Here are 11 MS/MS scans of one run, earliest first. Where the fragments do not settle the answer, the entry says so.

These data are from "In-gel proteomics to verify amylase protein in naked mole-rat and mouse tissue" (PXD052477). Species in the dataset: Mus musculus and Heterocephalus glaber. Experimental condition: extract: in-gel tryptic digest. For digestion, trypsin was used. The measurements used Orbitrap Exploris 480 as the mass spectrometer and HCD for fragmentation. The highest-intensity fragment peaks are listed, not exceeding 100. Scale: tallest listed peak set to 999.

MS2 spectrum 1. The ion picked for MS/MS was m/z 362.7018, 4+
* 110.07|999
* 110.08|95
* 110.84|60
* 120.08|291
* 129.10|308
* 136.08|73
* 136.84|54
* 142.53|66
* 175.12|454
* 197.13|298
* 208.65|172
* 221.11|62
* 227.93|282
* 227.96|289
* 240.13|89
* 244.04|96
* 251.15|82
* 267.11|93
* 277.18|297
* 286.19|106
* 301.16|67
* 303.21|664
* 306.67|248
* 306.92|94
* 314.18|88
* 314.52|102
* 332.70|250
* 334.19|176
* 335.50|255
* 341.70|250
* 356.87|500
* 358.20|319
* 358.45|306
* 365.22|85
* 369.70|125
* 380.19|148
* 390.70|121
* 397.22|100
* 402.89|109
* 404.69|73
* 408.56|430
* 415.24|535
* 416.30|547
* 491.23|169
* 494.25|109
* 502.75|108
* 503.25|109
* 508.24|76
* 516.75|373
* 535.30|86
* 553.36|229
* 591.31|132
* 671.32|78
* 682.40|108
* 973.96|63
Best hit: KTGQSVYMHLKR, probability 0.90
Marked peaks: y1 at 175.12 | y2 at 303.21 | y3 at 416.30 | y3^2 at 208.65 | y4 at 553.36 | y4^2 at 277.18 | b9^2 at 516.75 | y2-NH3 at 286.19 | y5-NH3^2 at 334.19 | b4-H2O at 397.22 | b9-NH3^2 at 508.24 | precursor-H2O^4 at 358.20 | precursor-NH3^4 at 358.45 | internal HL at 251.15 | H immonium at 110.07 | Y immonium at 136.08

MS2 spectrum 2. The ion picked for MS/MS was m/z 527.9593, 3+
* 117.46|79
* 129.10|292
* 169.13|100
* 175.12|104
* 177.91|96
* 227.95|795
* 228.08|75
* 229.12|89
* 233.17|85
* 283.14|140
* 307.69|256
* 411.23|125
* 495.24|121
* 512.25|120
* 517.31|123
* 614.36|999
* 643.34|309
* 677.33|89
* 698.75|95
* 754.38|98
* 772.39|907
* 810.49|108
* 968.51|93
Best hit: KGQESIEPVPGQKGK, probability 0.45; else KGQESLEPVPGQKGK, probability 0.45
I/L variants: identical fragment masses.
Marked peaks under the best match: y5 at 517.31 | y6 at 614.36 | y6^2 at 307.69 | y8 at 810.49 | b6 at 643.34 | b7 at 772.39 | b9 at 968.51 | y1-H2O at 129.10 | b5-H2O at 512.25 | b7-H2O at 754.38 | internal PGQ at 283.14

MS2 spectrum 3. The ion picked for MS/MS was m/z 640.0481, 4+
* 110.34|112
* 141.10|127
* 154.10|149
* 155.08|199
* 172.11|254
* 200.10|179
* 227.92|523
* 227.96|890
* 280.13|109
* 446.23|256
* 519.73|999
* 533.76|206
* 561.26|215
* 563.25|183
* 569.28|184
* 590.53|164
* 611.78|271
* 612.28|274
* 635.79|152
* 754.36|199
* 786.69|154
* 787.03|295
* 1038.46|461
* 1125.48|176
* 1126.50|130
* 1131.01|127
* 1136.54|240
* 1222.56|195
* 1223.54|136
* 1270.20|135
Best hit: QAPAAADRAPEGEAPSPGDAHDSSPR, probability 0.90
Marked peaks: y4 at 446.23 | y5 at 561.26 | y10 at 1038.46 | y10^2 at 519.73 | y11 at 1125.48 | y11^2 at 563.25 | y12 at 1222.56 | y12^2 at 611.78 | y23^2 at 1131.01 | y24^3 at 786.69 | b2 at 200.10 | b3-NH3 at 280.13 | a2 at 172.11 | precursor-NH3^4 at 635.79 | internal PG at 155.08 | y12^2 isotope at 612.28 | y24^3 isotope at 787.03

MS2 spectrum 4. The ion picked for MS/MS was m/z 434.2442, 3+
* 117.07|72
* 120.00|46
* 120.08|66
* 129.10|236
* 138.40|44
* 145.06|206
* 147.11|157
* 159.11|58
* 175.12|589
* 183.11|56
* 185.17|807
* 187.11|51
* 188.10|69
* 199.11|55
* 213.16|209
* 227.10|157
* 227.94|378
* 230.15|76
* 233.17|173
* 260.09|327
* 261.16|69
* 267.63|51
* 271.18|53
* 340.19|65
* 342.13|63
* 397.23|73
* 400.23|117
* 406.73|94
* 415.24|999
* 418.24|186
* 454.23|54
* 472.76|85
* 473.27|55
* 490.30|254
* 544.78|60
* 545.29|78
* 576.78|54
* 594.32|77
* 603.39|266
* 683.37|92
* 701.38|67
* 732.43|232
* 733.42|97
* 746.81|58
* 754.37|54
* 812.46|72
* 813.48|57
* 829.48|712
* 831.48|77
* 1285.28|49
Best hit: LVSGDPEINTKK, probability 0.99
Marked peaks: y1 at 147.11 | y4 at 490.30 | y5 at 603.39 | y6 at 732.43 | y7 at 829.48 | y7^2 at 415.24 | y8^2 at 472.76 | y10^2 at 544.78 | y11^2 at 594.32 | b2 at 213.16 | y1-H2O at 129.10 | y7-NH3^2 at 406.73 | b5-H2O at 454.23 | a2 at 185.17 | internal SG-CO at 117.07 | internal SG at 145.06 | internal VS-CO at 159.11 | internal VS at 187.11 | internal PE-CO at 199.11 | internal PE at 227.10 | internal SGD at 260.09 | internal PEI at 340.19 | internal DPE at 342.13 | internal PEINTK at 683.37 | y10^2 isotope at 545.29

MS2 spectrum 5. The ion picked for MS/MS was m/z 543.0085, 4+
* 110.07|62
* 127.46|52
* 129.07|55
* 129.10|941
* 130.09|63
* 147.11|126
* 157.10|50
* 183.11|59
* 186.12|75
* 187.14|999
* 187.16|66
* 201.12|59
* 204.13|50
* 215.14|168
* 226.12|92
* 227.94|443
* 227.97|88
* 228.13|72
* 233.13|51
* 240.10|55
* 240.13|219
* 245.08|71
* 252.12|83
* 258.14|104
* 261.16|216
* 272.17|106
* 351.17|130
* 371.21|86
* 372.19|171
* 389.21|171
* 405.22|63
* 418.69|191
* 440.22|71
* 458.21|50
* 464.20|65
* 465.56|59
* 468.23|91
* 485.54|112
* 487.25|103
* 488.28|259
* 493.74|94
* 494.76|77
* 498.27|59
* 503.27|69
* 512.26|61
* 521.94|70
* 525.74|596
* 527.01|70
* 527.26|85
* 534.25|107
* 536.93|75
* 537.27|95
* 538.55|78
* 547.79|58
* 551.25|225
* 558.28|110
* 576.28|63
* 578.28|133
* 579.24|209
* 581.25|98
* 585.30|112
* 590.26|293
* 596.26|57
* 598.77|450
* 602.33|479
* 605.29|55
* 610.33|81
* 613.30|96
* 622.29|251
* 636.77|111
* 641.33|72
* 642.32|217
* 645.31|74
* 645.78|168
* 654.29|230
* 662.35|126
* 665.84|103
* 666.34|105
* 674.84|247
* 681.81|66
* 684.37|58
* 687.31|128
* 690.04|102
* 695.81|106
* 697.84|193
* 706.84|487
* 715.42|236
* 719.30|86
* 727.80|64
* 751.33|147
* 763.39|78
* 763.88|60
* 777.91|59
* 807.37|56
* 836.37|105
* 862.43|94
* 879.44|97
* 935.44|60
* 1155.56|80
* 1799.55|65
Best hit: GRM(ox)SMKEVDEQM(ox)LNVQNK, probability 0.60; else GRMSM(ox)KEVDEQM(ox)LNVQNK, probability 0.40
Localization is not certain.
Marked peaks under the best match: y1 at 147.11 | y2 at 261.16 | y3 at 389.21 | y4 at 488.28 | y5 at 602.33 | y6 at 715.42 | b5 at 579.24 | b7 at 836.37 | b7^2 at 418.69 | b8 at 935.44 | b8^2 at 468.23 | b9^2 at 525.74 | b10^2 at 590.26 | b11^2 at 654.29 | b12^2 at 727.80 | b12^3 at 485.54 | y1-H2O at 129.10 | y1-NH3 at 130.09 | y3-H2O at 371.21 | y3-NH3 at 372.19 | y5-NH3 at 585.30 | y8-NH3^2 at 487.25 | b10-H2O^2 at 581.25 | b11-NH3^2 at 645.78 | b12-NH3^2 at 719.30 | a5 at 551.25 | precursor-CH4SO^4 at 527.01 | precursor-CH4SO^4 isotope at 527.26

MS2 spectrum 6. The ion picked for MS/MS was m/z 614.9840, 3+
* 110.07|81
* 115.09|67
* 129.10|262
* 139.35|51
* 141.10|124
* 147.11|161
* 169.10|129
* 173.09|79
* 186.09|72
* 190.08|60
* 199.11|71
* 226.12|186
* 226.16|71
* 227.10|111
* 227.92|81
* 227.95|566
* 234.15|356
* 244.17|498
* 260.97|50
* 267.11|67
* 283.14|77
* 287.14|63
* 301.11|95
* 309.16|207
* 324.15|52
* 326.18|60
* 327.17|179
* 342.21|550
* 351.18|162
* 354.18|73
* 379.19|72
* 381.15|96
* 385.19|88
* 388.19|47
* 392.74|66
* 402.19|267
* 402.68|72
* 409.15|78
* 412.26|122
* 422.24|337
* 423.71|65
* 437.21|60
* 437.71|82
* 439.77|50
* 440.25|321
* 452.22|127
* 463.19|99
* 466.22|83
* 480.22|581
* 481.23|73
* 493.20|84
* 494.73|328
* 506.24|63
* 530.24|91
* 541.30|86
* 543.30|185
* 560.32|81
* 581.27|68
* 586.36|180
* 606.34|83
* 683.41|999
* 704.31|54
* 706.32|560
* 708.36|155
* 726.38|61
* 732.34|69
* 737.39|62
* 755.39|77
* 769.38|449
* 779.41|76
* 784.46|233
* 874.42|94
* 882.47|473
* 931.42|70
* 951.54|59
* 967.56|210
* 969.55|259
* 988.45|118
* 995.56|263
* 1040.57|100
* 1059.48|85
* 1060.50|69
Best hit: VNHEPEPAGGATPGATIPK, probability 0.99
Marked peaks: y1 at 147.11 | y2 at 244.17 | y6 at 586.36 | y7 at 683.41 | y7^2 at 342.21 | y8 at 784.46 | y8^2 at 392.74 | y11 at 969.55 | y12 at 1040.57 | b3 at 351.18 | b4 at 480.22 | b6 at 706.32 | b7^2 at 402.19 | b8 at 874.42 | b8^2 at 437.71 | b9 at 931.42 | b9^2 at 466.22 | b10 at 988.45 | b10^2 at 494.73 | b11 at 1059.48 | b11^2 at 530.24 | y1-H2O at 129.10 | y2-H2O at 226.16 | b4-NH3 at 463.19 | a4 at 452.22 | internal PA-CO at 141.10 | internal PA at 169.10 | internal AT at 173.09 | internal AGG at 186.09 | internal TP at 199.11 | internal PAG at 226.12 | internal EP at 227.10 | internal HE at 267.11 | internal PAGG at 283.14 | internal GGAT at 287.14 | internal GATP at 327.17 | internal PAGGA at 354.18 | internal NHE at 381.15 | internal PGATI at 440.25 | internal HEPE at 493.20 | H immonium at 110.07

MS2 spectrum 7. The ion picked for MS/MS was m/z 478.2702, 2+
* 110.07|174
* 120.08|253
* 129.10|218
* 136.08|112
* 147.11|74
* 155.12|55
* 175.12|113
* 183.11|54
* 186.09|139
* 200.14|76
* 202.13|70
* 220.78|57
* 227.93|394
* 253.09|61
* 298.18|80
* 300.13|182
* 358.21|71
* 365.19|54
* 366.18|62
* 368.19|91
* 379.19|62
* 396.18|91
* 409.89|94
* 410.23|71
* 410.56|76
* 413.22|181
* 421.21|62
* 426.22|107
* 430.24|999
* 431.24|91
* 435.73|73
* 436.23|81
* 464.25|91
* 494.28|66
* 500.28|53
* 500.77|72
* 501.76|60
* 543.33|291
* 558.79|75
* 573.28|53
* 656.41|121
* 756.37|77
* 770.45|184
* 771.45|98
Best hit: ANNLIPGTR, probability 0.99
Marked peaks: y1 at 175.12 | y4 at 430.24 | y5 at 543.33 | y6 at 656.41 | y7 at 770.45 | b2 at 186.09 | b3 at 300.13 | b4 at 413.22 | b4-NH3 at 396.18

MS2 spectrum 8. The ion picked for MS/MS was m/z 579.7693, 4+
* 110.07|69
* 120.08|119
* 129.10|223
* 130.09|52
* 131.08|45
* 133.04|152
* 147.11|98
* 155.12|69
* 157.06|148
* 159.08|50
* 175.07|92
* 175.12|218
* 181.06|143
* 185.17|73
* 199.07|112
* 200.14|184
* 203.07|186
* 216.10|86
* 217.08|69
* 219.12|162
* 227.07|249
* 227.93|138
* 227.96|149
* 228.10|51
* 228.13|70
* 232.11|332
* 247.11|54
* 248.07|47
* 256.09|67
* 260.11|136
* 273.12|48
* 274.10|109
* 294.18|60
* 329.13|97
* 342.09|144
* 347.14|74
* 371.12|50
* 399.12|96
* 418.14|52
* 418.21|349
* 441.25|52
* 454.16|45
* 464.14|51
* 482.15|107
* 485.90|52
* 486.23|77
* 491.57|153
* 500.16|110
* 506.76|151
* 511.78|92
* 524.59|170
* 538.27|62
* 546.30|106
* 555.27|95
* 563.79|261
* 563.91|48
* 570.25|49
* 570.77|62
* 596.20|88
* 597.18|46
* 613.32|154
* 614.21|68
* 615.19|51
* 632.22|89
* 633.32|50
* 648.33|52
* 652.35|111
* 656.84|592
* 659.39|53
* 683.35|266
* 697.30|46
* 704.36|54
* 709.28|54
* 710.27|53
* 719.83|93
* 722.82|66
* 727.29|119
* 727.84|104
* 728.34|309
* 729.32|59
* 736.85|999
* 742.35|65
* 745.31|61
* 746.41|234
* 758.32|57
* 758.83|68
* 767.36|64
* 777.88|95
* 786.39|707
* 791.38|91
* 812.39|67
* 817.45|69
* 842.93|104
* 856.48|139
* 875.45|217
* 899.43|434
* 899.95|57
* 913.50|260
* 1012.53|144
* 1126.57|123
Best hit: EDDGTNIVC(cam)SVNHESLKGADR, probability 0.99
Marked peaks: y1 at 175.12 | y4 at 418.21 | y5 at 546.30 | y6 at 659.39 | y7 at 746.41 | y8 at 875.45 | y9 at 1012.53 | y9^2 at 506.76 | y10 at 1126.57 | y10^2 at 563.79 | y11^2 at 613.32 | y12^2 at 656.84 | y13^2 at 736.85 | y13^3 at 491.57 | y14^2 at 786.39 | y14^3 at 524.59 | y15^2 at 842.93 | y16^2 at 899.95 | b6 at 632.22 | b7 at 745.31 | y2-NH3 at 273.12 | y10-NH3^2 at 555.27 | y12-NH3^2 at 648.33 | y13-H2O^2 at 727.84 | y13-NH3^2 at 728.34 | y14-NH3^2 at 777.88 | b2-H2O at 227.07 | b3-H2O at 342.09 | b4-H2O at 399.12 | b5-H2O at 500.16 | b6-H2O at 614.21 | b6-NH3 at 615.19 | b7-H2O at 727.29 | a2 at 217.08 | internal GT-CO at 131.08 | internal GT at 159.08 | internal NI-CO at 200.14 | internal TN at 216.10 | internal NI at 228.13 | internal VC(cam)-CO at 232.11 | internal C(cam)S at 248.07 | internal DGT-H2O at 256.09 | internal VC(cam) at 260.11 | internal DGT at 274.10 | internal VC(cam)S-H2O at 329.13 | internal VC(cam)S at 347.14 | H immonium at 110.07 | C(cam) immonium at 133.04

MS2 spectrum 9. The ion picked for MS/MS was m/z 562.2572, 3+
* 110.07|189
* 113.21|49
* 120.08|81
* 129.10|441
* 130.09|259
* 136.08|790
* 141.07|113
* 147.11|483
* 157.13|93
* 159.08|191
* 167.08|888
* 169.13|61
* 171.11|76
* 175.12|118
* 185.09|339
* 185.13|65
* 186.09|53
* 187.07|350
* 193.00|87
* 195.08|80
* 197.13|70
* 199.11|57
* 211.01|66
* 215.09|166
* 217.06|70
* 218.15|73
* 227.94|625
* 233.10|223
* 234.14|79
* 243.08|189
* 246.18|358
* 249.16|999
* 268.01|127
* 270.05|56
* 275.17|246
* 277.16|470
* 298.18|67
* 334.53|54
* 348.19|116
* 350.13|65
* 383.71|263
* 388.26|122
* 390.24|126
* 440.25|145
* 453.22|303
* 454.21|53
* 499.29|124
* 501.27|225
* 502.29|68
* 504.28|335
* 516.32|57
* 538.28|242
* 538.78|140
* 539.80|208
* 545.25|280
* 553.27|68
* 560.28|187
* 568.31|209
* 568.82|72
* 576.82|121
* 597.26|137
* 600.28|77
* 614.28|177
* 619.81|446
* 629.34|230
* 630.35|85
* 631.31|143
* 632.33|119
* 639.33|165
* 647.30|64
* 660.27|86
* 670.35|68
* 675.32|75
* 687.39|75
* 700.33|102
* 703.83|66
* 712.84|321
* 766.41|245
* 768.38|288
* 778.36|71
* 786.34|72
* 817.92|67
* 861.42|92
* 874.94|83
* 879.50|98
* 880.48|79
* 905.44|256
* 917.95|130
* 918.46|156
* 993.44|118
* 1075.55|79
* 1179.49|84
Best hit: EMGEYGLHEYTEVK, probability 0.99
Marked peaks: y1 at 147.11 | y2 at 246.18 | y5 at 639.33 | y6 at 768.38 | y7 at 905.44 | y7^2 at 453.22 | y9 at 1075.55 | y9^2 at 538.28 | y10^2 at 619.81 | y12^2 at 712.84 | y13^2 at 778.36 | y1-H2O at 129.10 | y1-NH3 at 130.09 | y11-H2O^2 at 675.32 | y12-H2O^2 at 703.83 | b2-H2O at 243.08 | a2 at 233.10 | internal GEY at 350.13 | H immonium at 110.07 | Y immonium at 136.08

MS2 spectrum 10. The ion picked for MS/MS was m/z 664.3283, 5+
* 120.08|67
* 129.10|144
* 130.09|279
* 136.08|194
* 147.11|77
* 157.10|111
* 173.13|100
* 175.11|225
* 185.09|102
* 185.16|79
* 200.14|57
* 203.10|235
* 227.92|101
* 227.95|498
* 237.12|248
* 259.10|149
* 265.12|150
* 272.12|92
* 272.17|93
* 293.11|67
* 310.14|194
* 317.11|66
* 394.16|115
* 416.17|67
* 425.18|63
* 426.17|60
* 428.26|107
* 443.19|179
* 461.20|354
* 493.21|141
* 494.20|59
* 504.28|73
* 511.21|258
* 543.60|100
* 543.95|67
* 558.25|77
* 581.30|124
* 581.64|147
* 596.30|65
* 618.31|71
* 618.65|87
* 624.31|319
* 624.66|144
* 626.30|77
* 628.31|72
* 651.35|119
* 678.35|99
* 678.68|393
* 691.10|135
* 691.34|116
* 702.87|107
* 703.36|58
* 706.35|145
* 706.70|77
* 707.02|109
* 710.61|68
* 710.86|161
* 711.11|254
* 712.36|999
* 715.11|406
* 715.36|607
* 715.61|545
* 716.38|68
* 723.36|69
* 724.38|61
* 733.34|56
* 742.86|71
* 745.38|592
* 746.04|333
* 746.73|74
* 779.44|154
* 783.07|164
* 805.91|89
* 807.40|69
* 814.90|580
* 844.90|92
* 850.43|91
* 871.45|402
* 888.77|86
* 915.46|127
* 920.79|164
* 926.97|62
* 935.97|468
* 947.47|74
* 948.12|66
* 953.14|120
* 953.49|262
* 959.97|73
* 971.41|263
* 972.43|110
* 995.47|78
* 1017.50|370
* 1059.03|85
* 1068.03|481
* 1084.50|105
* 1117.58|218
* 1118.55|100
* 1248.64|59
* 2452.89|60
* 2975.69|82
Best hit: TTSGNPPDSNLVTYELHSRPEQDKFSQAAK, probability 0.99
Marked peaks: y1 at 147.11 | y5 at 504.28 | y6 at 651.35 | y7 at 779.44 | y11 at 1248.64 | y12^2 at 702.87 | y14^2 at 814.90 | y14^3 at 543.60 | y15^2 at 871.45 | y15^3 at 581.30 | y16^2 at 935.97 | y16^3 at 624.31 | y17^2 at 1017.50 | y17^3 at 678.68 | y18^2 at 1068.03 | y18^3 at 712.36 | y19^2 at 1117.58 | y19^3 at 745.38 | y20^3 at 783.07 | y24^3 at 920.79 | y25^3 at 953.14 | b2 at 203.10 | b5 at 461.20 | b6 at 558.25 | b10 at 971.41 | b11 at 1084.50 | y1-H2O at 129.10 | y1-NH3 at 130.09 | y2-H2O at 200.14 | y14-H2O^2 at 805.91 | y16-H2O^2 at 926.97 | y18-H2O^2 at 1059.03 | b2-H2O at 185.09 | b3-H2O at 272.12 | b5-H2O at 443.19 | a2 at 175.11 | internal TY-CO at 237.12 | internal SGN at 259.10 | internal TY at 265.12 | internal YE at 293.11 | internal PPD at 310.14 | internal DSN at 317.11 | internal TYE at 394.16 | F immonium at 120.08 | Y immonium at 136.08 | y15^3 isotope at 581.64

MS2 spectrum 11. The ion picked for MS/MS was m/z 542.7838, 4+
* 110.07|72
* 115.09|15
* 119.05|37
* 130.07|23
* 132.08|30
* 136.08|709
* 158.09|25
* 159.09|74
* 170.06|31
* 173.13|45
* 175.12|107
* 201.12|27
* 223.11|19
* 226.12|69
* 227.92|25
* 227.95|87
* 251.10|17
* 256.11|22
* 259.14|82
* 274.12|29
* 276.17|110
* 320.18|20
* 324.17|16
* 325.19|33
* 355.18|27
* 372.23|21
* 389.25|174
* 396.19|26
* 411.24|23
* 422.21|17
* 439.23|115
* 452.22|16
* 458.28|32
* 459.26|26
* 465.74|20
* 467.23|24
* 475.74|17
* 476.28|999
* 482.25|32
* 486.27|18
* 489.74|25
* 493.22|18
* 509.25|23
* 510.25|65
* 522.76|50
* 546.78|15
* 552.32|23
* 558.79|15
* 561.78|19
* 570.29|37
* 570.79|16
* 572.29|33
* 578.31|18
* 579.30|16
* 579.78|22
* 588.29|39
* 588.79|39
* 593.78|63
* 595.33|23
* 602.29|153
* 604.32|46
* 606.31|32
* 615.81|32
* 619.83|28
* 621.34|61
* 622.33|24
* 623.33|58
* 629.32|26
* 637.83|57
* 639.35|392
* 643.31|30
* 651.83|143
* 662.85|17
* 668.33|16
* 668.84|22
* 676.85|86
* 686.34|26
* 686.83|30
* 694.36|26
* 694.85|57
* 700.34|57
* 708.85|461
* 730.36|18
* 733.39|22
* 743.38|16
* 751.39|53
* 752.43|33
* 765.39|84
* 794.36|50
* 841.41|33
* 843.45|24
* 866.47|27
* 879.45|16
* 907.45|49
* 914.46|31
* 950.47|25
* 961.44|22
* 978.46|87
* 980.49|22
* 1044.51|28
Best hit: WSVHIAM(ox)HPQVNIYSLTR, probability 0.99
Marked peaks: y1 at 175.12 | y2 at 276.17 | y3 at 389.25 | y4 at 476.28 | y5 at 639.35 | y5^2 at 320.18 | y6 at 752.43 | y7 at 866.47 | b2 at 274.12 | b4 at 510.25 | b5 at 623.33 | b6 at 694.36 | b7 at 841.41 | b8 at 978.46 | b8^2 at 489.74 | b10^2 at 602.29 | b11^2 at 651.83 | b12^2 at 708.85 | b13^2 at 765.39 | y1-NH3 at 158.09 | y2-NH3 at 259.14 | y3-NH3 at 372.23 | y4-NH3 at 459.26 | y5-H2O at 621.34 | b2-H2O at 256.11 | b3-H2O at 355.18 | b8-CH4SO at 914.46 | b10-NH3^2 at 593.78 | b11-NH3^2 at 643.31 | b12-NH3^2 at 700.34 | a4 at 482.25 | a8 at 950.47 | internal SL-CO at 173.13 | internal SL at 201.12 | internal YS-CO at 223.11 | internal PQ at 226.12 | internal YS at 251.10 | internal SVH at 324.17 | internal PQV at 325.19 | internal PQVN at 439.23 | internal PQVNI at 552.32 | H immonium at 110.07 | Y immonium at 136.08 | W immonium at 159.09